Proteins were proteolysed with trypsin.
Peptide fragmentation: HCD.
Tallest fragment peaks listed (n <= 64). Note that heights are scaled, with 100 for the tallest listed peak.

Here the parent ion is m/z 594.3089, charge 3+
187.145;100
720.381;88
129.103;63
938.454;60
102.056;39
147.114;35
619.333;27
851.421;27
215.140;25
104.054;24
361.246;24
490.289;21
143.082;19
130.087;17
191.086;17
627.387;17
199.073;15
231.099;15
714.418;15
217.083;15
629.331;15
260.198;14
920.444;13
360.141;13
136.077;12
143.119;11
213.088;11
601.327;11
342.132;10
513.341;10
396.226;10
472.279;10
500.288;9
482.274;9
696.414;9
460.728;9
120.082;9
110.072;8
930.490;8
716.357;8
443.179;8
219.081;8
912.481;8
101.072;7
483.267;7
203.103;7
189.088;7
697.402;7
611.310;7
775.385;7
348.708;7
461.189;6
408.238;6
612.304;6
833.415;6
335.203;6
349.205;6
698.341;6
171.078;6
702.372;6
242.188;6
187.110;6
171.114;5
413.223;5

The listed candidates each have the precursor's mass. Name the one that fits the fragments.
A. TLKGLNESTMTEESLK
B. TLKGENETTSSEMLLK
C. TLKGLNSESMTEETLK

Result: C, TLKGLNSESMTEETLK.

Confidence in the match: 0.99
Ions assigned: 102.056 (E immonium) | 104.054 (M immonium) | 129.103 (y(1)-H2O) | 130.087 (y(1)-NH3) | 143.119 (GL-CO internal) | 147.114 (y(1)) | 171.114 (GL internal) | 187.145 (a(2)) | 189.088 (SE-CO internal) | 191.086 (SM-CO internal) | 199.073 (SE-H2O internal) | 203.103 (TE-CO internal) | 213.088 (TE-H2O internal) | 215.140 (b(2)) | 217.083 (SE internal) | 219.081 (SM internal) | 231.099 (TE internal) | 242.188 (y(2)-H2O) | 260.198 (y(2)) | 342.132 (TEE-H2O internal) | 348.708 (b(7)-H2O++) | 360.141 (TEE internal) | 361.246 (y(3)) | 460.728 (y(8)-H2O++) | 461.189 (TEET internal) | 472.279 (y(4)-H2O) | 490.289 (y(4)) | 513.341 (b(5)) | 601.327 (y(5)-H2O) | 619.333 (y(5)) | 627.387 (b(6)) | 696.414 (b(7)-H2O) | 702.372 (y(6)-H2O) | 714.418 (b(7)) | 720.381 (y(6)) | 775.385 (y(14)-NH3++) | 833.415 (y(7)-H2O) | 851.421 (y(7)) | 912.481 (b(9)-H2O) | 920.444 (y(8)-H2O) | 930.490 (b(9)) | 938.454 (y(8))